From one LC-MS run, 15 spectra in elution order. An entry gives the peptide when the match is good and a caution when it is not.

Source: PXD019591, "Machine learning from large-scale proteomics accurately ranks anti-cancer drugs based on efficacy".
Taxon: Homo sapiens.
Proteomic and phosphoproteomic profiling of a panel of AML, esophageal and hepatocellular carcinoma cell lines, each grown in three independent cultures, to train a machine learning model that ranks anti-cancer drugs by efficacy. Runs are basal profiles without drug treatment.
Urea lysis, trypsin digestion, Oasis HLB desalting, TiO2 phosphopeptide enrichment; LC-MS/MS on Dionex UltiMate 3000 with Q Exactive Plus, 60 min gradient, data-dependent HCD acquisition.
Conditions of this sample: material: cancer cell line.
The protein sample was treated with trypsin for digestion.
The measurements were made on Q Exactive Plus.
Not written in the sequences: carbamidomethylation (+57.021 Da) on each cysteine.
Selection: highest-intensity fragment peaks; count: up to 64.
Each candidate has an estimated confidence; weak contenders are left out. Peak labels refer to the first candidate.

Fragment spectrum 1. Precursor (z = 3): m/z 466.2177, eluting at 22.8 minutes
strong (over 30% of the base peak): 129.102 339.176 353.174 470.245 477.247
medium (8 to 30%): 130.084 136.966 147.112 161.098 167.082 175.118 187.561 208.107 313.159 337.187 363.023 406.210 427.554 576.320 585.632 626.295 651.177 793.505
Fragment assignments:
y1 +K 147.112
y3 +MQ 406.210
y4 +A 477.247
y5 +V 576.320
y6^2 +P 337.187
b5 470.245
y1-18 129.102
y1-17 130.084
b7-98 626.295
Peptide matches:
1. ARGQGSS(ph)PVAMQK - 75%
2. ARGQGS(ph)SPVAMQK - 25%
The fragments leave the site open.
From protein: Vinculin (VCL, P18206)
Residues: 340-352
Organism: Homo sapiens
Neutral mass: 1395.631 Da

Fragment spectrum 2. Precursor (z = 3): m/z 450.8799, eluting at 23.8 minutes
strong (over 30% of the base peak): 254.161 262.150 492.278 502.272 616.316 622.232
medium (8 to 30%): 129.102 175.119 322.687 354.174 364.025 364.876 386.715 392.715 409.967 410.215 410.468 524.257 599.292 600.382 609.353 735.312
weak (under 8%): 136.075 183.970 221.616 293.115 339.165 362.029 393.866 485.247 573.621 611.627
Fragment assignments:
y1 +R 175.119
y4 +NNV 502.272
y5 +N 616.316
b2 +RP 254.161
b5 +S(ph)SN 622.232
b6 +L 735.312
y4-17 485.247
y5-17 599.292
b4-98 410.215
b5-98 524.257
Peptide matches:
1. RPS(ph)SNLNNNVR - 70%
2. RPSS(ph)NLNNNVR - 30%
The fragments leave the site open.
From protein: G patch domain-containing protein 2 (GPATCH2, Q9NW75)
Residues: 127-137
Organism: Homo sapiens
Neutral mass: 1349.618 Da

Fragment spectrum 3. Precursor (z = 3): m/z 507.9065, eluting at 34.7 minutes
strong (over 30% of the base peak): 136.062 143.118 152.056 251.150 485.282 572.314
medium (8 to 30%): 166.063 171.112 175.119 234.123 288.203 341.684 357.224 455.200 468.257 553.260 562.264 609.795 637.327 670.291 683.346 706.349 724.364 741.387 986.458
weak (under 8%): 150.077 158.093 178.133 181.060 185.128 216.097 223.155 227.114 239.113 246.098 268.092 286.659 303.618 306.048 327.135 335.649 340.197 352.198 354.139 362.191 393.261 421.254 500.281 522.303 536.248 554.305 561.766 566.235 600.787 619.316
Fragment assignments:
y1 +R 175.119
y2 +L 288.203
y3 +S(ph) 455.200
y5 +SQ 670.291
y5^2 335.649
b2 +GI 171.112
b4 +LH 421.254
b5 +T 522.303
b6 +D 637.327
b7 +S 724.364
y1-17 158.093
y3-98 357.224
y4-98 485.282
y4-17 566.235
y5-98 572.314
y5-98^2 286.659
y5-17^2 327.135
b6-18 619.316
b7-18 706.349
a2 143.118
a4 393.261
internal SQ 216.097
internal LH-28 223.155
internal HT 239.113
internal LH 251.150
internal LHT 352.198
internal HTD 354.139
Peptide matches:
1. GILHTDSQSQS(ph)LR - 99%
Mods: phosphorylation on S11
Formula: C59H101N20O25P
Backbone bonds with an ion: 9 of 12
From protein: Tyrosine-protein phosphatase non-receptor type 14 (PTPN14, Q15678)
Residues: 455-467
Organism: Homo sapiens
Neutral mass: 1520.698 Da

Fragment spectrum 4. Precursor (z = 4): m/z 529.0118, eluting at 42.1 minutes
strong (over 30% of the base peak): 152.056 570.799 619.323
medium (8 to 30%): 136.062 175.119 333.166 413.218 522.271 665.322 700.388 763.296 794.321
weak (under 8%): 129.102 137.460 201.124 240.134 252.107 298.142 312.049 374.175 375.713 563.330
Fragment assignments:
y1 +R 175.119
y4 +QLF 563.330
y5 +H 700.388
y9^2 522.271
y10^2 +P 570.799
y11^2 +P 619.323
y11^3 413.218
b7 763.296
b7-98 665.322
b7-98^2 333.166
Peptide matches:
1. TPKDS(ph)PGIPPSANAHQLFR - 65%
2. T(ph)PKDSPGIPPSANAHQLFR - 25%
The fragments leave the site open.
From protein: Ribosomal protein S6 kinase alpha-3 (RPS6KA3, P51812)
Residues: 365-383
Organism: Homo sapiens
Neutral mass: 2112.018 Da

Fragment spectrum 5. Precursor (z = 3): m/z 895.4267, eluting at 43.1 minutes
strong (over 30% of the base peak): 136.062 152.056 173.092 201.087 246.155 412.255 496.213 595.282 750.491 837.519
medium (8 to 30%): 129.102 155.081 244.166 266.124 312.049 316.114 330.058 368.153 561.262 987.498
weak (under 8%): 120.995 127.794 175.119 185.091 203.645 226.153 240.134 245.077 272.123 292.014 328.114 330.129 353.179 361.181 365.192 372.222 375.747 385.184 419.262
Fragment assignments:
y2 +PK 244.166
y4 +PA 412.255
y7 +PLK 750.491
y7^2 375.747
y8 +S 837.519
y8^2 419.262
b3 +TEH 368.153
b4 +Q 496.213
b5 +V 595.282
y1-18 129.102
y2-18 226.153
b11-98^2 561.262
internal PSS 272.123
internal PDD 328.114
internal HQV 365.192
Peptide matches:
1. TEHQVPSSVSS(ph)PDDAMVSPLKPAPK - 40%
2. TEHQVPSSVS(ph)SPDDAMVSPLKPAPK - 20%
3. TEHQVPS(ph)SVSSPDDAMVSPLKPAPK - 15%
4. TEHQVPSS(ph)VSSPDDAMVSPLKPAPK - 10%
The fragments leave the site open.
From protein: Cordon-bleu protein-like 1 (COBLL1, Q53SF7)
Residues: 804-828
Organism: Homo sapiens
Neutral mass: 2683.258 Da

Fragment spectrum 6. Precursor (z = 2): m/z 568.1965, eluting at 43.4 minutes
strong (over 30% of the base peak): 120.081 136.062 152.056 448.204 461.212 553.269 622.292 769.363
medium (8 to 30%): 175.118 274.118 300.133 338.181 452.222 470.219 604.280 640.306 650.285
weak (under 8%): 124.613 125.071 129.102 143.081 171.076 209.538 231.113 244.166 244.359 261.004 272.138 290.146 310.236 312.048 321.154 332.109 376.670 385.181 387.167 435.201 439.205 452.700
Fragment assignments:
y1 +R 175.118
y2 +Y 338.181
y3 +N 452.222
y4 +T 553.269
y2-17 321.154
y3-17 435.201
y5-98 622.292
y6-98 769.363
y6-98^2 385.181
b2-98 171.076
F immonium 120.081
Peptide matches:
1. ST(ph)FS(ph)TNYR - 55%
2. S(ph)TFS(ph)TNYR - 45%
The fragments leave the site open.
From protein: Keratin, type I cytoskeletal 18 (KRT18, P05783)
Residues: 7-14
Organism: Homo sapiens
Neutral mass: 1134.378 Da

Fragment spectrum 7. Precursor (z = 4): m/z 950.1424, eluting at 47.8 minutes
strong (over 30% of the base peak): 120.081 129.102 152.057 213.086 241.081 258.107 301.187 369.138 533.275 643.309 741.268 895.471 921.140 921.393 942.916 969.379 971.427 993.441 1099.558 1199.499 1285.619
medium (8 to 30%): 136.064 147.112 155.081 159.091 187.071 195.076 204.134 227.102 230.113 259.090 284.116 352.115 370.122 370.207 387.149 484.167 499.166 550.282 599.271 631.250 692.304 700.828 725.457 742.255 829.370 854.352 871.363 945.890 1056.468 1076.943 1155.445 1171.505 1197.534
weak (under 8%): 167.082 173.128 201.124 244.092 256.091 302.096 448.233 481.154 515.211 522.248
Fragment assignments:
y1 +K 147.112
y2 +G 204.134
y3 +P 301.187
y5 +YS(ph) 631.250
y8 +SFK 993.441
y10 +GF 1197.534
y10^2 599.271
y12^2 +GE 692.304
b2 +QE 258.107
b3 +E 387.149
y1-18 129.102
y4-98 370.207
y5-98 533.275
y8-98 895.471
y8-98^2 448.233
y10-98 1099.558
y10-98^2 550.282
y12-98 1285.619
y12-98^2 643.309
y13-98^2 700.828
y17-98^2 942.916
y18-98^2 971.427
y22-98^2 1171.505
b2-17 241.081
b3-18 369.138
b3-17 370.122
b4-17 499.166
b6-18 741.268
b6-17 742.255
b7-18 854.352
b8-18 969.379
b10-18 1155.445
b16-17^2 871.363
b20-18^2 1076.943
a2 230.113
p-17^4 945.890
internal GP 155.081
internal GE 187.071
internal PE 227.102
internal QD 244.092
internal EE 259.090
internal DGE 302.096
F immonium 120.081
Peptide matches:
1. QEEEQDLDGEKGPSSEGPEEEDGEGFSFKYS(ph)PGK - 90%
Mods: phosphorylation on S31
Formula: C157H230N39O69P
Backbone bonds with an ion: 9 of 33
From protein: Matrix-remodeling-associated protein 7 (MXRA7, P84157)
Residues: 114-147
Organism: Homo sapiens
Neutral mass: 3796.540 Da

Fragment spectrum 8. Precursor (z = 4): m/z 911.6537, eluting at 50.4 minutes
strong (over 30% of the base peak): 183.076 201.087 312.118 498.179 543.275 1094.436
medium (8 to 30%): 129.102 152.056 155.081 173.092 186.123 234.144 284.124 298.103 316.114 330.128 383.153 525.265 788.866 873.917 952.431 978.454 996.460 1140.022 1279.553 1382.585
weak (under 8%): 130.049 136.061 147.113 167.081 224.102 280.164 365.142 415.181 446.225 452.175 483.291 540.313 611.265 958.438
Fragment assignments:
y1 +K 147.113
y2 +S 234.144
y4 +PD 446.225
y5 +P 543.275
y10 1094.436
y12 +GK 1279.553
y15^2 +PSL 788.866
y17^2 +LG 873.917
y22^2 1140.022
b2 +EA 201.087
b3 +E 330.128
y1-18 129.102
y5-18 525.265
y10-98 996.460
b2-18 183.076
b3-18 312.118
b4-18 383.153
b5-18 498.179
b6-18 611.265
a2 173.092
internal GP 155.081
internal GK 186.123
internal PGE 284.124
internal EAD-18 298.103
internal EAD 316.114
internal PSLGK 483.291
Peptide matches:
1. EAEADLSFDSYHSTQTDLGPSLGKPGETS(ph)PPDSK - 70%
2. EAEADLSFDSYHSTQTDLGPSLGKPGET(ph)SPPDSK - 15%
The fragments leave the site open.
From protein: Ankycorbin (RAI14, Q9P0K7)
Residues: 377-410
Organism: Homo sapiens
Neutral mass: 3642.586 Da

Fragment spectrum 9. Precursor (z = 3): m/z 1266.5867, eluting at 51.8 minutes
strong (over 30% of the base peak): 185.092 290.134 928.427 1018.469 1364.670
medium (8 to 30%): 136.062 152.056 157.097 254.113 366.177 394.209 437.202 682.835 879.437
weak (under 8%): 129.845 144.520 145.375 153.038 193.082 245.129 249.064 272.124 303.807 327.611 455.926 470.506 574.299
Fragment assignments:
y2 +SS 193.082
y3 +P 290.134
y4 +F 437.202
b3 +VEH 366.177
b18^2 928.427
y3-18 272.124
b14-98 1364.670
b14-98^2 682.835
b18-98^2 879.437
b20-18^2 1018.469
internal GV 157.097
internal PS 185.092
internal FP 245.129
internal PPAQ 394.209
Peptide matches:
1. VEHPNGTGVLGPHS(ph)PPAQPTPGPPDNTLQETGTFPSS - 50%
2. VEHPNGT(ph)GVLGPHSPPAQPTPGPPDNTLQETGTFPSS - 10%
3. anything else - 40%
The fragments leave the site open.
Neutral mass: 3796.738 Da

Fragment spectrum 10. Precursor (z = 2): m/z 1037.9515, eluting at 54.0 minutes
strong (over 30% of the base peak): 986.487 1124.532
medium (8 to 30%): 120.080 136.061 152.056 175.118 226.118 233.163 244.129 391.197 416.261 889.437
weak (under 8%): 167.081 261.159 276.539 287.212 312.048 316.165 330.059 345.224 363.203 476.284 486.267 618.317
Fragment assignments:
y1 +R 175.118
y3 +GL 345.224
y4 +A 416.261
y6 +SD 618.317
y9 +PSS 889.437
y10 +P 986.487
b3 +GSV 244.129
b4 +F 391.197
b3-18 226.118
b5-18 486.267
a4 363.203
internal FL-28 233.163
internal FL 261.159
F immonium 120.080
Peptide matches:
1. GSVFLESDSS(ph)PPSSSDAGLR - 50%
2. GSVFLES(ph)DSSPPSSSDAGLR - 25%
3. GSVFLESDS(ph)SPPSSSDAGLR - 15%
The fragments leave the site open.
From protein: TBC1 domain family member 16 (TBC1D16, Q8TBP0)
Residues: 251-270
Organism: Homo sapiens
Neutral mass: 2073.888 Da

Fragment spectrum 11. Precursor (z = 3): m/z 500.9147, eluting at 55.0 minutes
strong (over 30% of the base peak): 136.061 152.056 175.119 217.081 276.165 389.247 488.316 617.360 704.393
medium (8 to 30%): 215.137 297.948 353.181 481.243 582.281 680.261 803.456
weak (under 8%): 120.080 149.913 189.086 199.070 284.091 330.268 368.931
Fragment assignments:
y1 +R 175.119
y2 +T 276.165
y3 +L 389.247
y4 +V 488.316
y5 +E 617.360
y6 +S 704.393
y7 +V 803.456
b6-18 680.261
internal SE-28 189.086
internal SE-18 199.070
internal LT 215.137
internal SE 217.081
Peptide matches:
1. T(ph)QSSLTVSEVLTR - 60%
2. TQS(ph)SLTVSEVLTR - 20%
3. TQSS(ph)LTVSEVLTR - 15%
The fragments leave the site open.
From protein: Leucine zipper protein 1 (LUZP1, Q86V48)
Residues: 993-1005
Organism: Homo sapiens
Neutral mass: 1499.722 Da

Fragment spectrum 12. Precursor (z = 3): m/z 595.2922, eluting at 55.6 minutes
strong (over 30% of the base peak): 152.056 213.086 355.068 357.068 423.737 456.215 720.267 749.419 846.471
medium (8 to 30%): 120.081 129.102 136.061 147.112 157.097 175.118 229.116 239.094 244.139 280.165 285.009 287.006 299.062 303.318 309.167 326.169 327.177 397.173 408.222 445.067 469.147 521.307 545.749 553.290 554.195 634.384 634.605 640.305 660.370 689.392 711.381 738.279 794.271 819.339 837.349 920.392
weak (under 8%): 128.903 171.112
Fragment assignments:
y1 +K 147.112
y3 +NF 408.222
y4 +L 521.307
y5 +L 634.384
y6 +D 749.419
y7 +P 846.471
y7^2 423.737
b2 +RS 244.139
b4 +T(ph)E 554.195
b6 +PS 738.279
b7 +V 837.349
y1-18 129.102
b3-98 327.177
b4-98 456.215
b6-98 640.305
b6-18 720.267
b7-18 819.339
b8-18 920.392
internal PD 213.086
internal DL 229.116
internal PDL 326.169
F immonium 120.081
Peptide matches:
1. RST(ph)EPSVTPDLLNFK - 75%
2. RS(ph)TEPSVTPDLLNFK - 25%
The fragments leave the site open.
From protein: Myosin phosphatase Rho-interacting protein (MPRIP, Q6WCQ1)
Residues: 376-390
Organism: Homo sapiens
Neutral mass: 1782.855 Da

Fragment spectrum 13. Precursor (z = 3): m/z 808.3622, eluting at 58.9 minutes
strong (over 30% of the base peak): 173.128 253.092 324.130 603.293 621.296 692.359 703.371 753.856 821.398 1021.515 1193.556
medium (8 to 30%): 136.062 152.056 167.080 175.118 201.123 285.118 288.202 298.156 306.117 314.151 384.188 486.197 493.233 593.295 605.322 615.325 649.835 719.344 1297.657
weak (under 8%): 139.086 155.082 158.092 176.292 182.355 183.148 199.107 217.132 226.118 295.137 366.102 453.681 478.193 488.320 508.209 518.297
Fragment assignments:
y1 +R 175.118
y2 +L 288.202
y4 +TE 518.297
y5 +S 605.322
y6 +S 692.359
y7 +E 821.398
y9 +SL 1021.515
y11 +GD 1193.556
y13^2 +PF 719.344
b2 +DH 253.092
b3 +A 324.130
b5 +PS 508.209
b6 +I 621.296
y1-17 158.092
y14-98^2 753.856
b3-18 306.117
b6-18 603.293
b10-98^2 493.233
internal SI-28 173.128
internal PT 199.107
internal SI 201.123
internal PTS(ph) 366.102
Peptide matches:
1. DHAPSIPTS(ph)PFGDSLESSTELR - 98%
Mods: phosphorylation on S9
Formula: C100H156N27O41P
Backbone bonds with an ion: 13 of 21
From protein: Microtubule cross-linking factor 1 (MTCL1, Q9Y4B5)
Residues: 614-635
Organism: Homo sapiens
Neutral mass: 2422.065 Da

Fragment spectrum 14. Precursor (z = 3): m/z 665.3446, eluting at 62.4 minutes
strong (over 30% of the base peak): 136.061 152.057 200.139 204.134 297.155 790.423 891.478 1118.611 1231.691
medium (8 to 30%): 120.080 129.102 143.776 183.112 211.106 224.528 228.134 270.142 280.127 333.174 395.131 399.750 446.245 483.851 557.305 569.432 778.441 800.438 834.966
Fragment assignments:
y2 +GK 204.134
y3 +E 333.174
y7 790.423
y8 +T 891.478
y8^2 446.245
y10 +NI 1118.611
y11 +I 1231.691
y15^2 800.438
b2 +NL 228.134
b3 +S(ph) 395.131
y1-18 129.102
y16-98^2 834.966
b2-17 211.106
b3-98 297.155
b8-98 778.441
a2 200.139
internal PTA 270.142
Peptide matches:
1. NLS(ph)PTAVINITSEKLEGK - 90%
Mods: phosphorylation on S3
Formula: C83H145N22O32P
Backbone bonds with an ion: 8 of 17
From protein: Amyloid beta precursor protein binding family B member 2 (APBB2, Q92870)
Residues: 121-138
Organism: Homo sapiens
Neutral mass: 1993.012 Da

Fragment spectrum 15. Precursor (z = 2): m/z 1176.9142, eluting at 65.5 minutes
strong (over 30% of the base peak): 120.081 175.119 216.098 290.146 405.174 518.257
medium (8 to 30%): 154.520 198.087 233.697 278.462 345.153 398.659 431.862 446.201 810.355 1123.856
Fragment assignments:
y1 +R 175.119
y2 +D 290.146
y3 +D 405.174
y4 +I 518.257
y6 +YE 810.355
b2 +NT 216.098
b2-18 198.087
b3-18 345.153
b4-18 446.201
F immonium 120.081
Peptide matches:
1. NTFTAWS(ph)DEES(ph)DYEIDDR - 60%
2. NTFT(ph)AWSDEES(ph)DYEIDDR - 20%
3. anything else - 20%
The fragments leave the site open.
Neutral mass: 2351.814 Da